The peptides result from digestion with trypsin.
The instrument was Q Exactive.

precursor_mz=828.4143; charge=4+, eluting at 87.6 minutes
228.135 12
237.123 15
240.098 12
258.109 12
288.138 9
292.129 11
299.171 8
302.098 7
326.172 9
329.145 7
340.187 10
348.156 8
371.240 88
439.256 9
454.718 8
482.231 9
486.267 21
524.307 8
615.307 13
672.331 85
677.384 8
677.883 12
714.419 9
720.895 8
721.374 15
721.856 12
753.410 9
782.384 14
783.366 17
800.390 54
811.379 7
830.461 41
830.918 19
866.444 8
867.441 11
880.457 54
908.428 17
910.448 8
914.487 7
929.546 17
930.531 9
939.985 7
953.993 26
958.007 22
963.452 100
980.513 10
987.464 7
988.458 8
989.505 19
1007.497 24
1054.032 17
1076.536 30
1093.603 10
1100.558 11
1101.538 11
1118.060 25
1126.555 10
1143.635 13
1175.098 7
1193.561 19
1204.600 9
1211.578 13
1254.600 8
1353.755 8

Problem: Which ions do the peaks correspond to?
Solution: {"371.240": "y3 +PVR", "486.267": "y4 +D", "615.307": "y5 +E", "672.331": "y6 +G", "800.390": "y7 +Q", "963.452": "y8 +Y", "482.231": "y8^2+", "1076.536": "y9 +L", "1204.600": "y10 +Q", "908.428": "b8", "454.718": "b8^2+", "1007.497": "b9 +V", "1193.561": "b11 +GE", "830.918": "b15^2+", "880.457": "b16^2+ +V", "953.993": "b17^2+ +F", "989.505": "b18^2+ +A", "1054.032": "b19^2+ +E", "1118.060": "b20^2+ +Q", "782.384": "y7-H2O", "783.366": "y7-NH3", "240.098": "int(EQ-H2O)", "258.109": "int(EQ)", "292.129": "int(YQ)", "302.098": "int(GED)", "329.145": "int(AEQ)", "340.187": "int(PLE)", "348.156": "int(FAE)", "439.256": "int(PLEV)"}

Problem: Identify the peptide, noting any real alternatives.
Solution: {"VPHQAM[+15.9949]EVVGEKPLEVFAEQLYQGEDPVR": 0.99}

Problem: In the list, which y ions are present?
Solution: y3, y4, y5, y6, y7, y8, y9 and y10.

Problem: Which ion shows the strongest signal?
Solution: For m/z 963.452, the assignment is y8: the last 8 residues (YQGEDPVR), charge 1+.

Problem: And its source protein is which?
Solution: arsenite-transporting ATPase (MXAN_4294, Q1D4F4), residues 276 to 304.

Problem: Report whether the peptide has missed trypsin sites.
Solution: Zero.